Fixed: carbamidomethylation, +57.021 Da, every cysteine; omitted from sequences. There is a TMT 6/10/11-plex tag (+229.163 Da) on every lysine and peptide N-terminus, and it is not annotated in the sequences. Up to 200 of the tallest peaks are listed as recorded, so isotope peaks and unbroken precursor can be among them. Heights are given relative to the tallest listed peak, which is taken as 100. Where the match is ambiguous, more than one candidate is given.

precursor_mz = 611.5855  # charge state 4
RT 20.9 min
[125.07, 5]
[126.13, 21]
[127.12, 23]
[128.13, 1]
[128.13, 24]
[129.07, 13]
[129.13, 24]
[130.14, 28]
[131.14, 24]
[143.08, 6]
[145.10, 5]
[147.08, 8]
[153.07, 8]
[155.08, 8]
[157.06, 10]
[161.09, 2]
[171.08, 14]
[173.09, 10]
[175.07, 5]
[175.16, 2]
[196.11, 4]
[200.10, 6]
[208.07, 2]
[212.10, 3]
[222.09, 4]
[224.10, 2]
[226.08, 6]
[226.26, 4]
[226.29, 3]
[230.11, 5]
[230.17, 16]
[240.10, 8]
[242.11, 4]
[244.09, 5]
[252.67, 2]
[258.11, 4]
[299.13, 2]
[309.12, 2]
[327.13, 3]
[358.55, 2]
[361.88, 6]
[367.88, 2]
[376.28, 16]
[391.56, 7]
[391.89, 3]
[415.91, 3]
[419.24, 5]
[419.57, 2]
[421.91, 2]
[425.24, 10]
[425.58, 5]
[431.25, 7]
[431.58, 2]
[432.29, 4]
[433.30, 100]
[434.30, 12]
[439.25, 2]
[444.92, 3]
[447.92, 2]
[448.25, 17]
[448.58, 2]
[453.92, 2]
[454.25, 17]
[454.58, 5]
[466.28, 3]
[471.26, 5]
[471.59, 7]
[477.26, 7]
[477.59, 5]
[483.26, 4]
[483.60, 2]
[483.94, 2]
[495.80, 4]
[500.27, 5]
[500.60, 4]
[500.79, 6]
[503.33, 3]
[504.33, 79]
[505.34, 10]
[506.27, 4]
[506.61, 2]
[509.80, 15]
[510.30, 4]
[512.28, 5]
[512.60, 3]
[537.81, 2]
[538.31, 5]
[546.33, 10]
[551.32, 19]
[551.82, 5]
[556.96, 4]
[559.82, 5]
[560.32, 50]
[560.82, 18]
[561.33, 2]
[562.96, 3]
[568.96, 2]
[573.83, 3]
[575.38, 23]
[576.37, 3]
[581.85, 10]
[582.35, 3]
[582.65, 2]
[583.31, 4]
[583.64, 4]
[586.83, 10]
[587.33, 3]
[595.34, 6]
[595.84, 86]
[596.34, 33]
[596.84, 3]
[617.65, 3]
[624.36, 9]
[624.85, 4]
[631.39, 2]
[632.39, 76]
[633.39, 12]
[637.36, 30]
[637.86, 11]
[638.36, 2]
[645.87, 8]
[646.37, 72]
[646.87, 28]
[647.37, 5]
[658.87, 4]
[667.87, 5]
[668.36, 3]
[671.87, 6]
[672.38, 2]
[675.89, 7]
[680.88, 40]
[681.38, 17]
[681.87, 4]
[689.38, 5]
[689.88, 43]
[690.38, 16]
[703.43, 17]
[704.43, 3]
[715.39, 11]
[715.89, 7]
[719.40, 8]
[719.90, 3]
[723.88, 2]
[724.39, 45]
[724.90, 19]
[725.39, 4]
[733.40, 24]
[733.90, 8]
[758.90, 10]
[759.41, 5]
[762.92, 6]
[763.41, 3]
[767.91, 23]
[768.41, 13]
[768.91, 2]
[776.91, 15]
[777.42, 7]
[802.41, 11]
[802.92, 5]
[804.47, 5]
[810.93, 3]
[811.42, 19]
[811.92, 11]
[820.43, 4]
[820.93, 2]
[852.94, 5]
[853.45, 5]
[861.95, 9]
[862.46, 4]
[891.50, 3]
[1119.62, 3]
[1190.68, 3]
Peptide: KEGTGSTATSSSSTAGAAGK
Match probability: 99%
Alternatives: none close
Modifications: only the fixed ones
Chemical formula: C92[13C]12H178N25[15N]3O38
Monoisotopic mass: 2442.3170 Da
Error: -1.7 ppm
Intensity explained: 74%
Bonds covered: 15 of 19
Protein: Eukaryotic translation initiation factor 3 subunit H (EIF3H, O15372)
Location: 5-24
Protein's organism: Homo sapiens
Fragment ions: 126.13: tag reporter; 127.12: tag reporter; 128.13: tag reporter; 128.13: tag reporter; 129.07: int AG; 129.13: tag reporter; 130.14: tag reporter; 131.14: tag reporter; 143.08: int AA; 145.10: int TA-28; 147.08: int SS-28; 155.08: int TA-18; 157.06: int SS-18; 173.09: int TA; 175.07: int SS; 200.10: int AGA; 212.10: int TAG-18; 230.11: int TAG; 230.17: tag ion; 252.67: y3^2; 376.28: y1; 433.30: y2; 434.30: y2 13C; 466.28: b5^2; 500.79: b6-18^2; 504.33: y3; 505.34: y3 13C; 509.80: b6^2; 510.30: b6^2 13C; 551.32: b7-18^2; 551.82: b7-18^2 13C; 560.32: b7^2; 560.82: b7^2 13C; 561.33: b7^2 13C2; 575.38: y4; 576.37: y4 13C; 586.83: b8-18^2; 587.33: b8-17^2; 595.84: b8^2; 596.34: b8^2 13C; 596.84: b8^2 13C2; 632.39: y5; 633.39: y5 13C; 637.36: b9-18^2; 637.86: b9-18^2 13C; 638.36: b9-18^2 13C2; 646.37: b9^2; 646.87: b9^2 13C; 647.37: b9^2 13C2; 680.88: b10-18^2; 681.38: b10-18^2 13C; 689.88: b10^2; 690.38: b10^2 13C; 703.43: y6; 704.43: y6 13C; 724.39: b11-18^2; 724.90: b11-18^2 13C; 725.39: b11-18^2 13C2; 733.40: b11^2; 733.90: b11^2 13C; 767.91: b12-18^2; 768.41: b12-18^2 13C; 768.91: b12-18^2 13C2; 776.91: b12^2; 777.42: b12^2 13C; 804.47: y7; 811.42: b13-18^2; 811.92: b13-18^2 13C; 820.43: b13^2; 820.93: b13^2 13C; 861.95: b14-18^2; 862.46: b14-18^2 13C; 891.50: y8; 1190.68: b8

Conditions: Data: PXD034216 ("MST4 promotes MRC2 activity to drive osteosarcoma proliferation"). The sample originates from Homo sapiens. The sample: strain: SaOS-2; material: osteosarcoma cells; tmt mix: MST4 overexpression and empty vector control, three replicates each. The sample was digested using trypsin. The mass spectrometer used was Orbitrap Fusion, with HCD as the fragmentation method.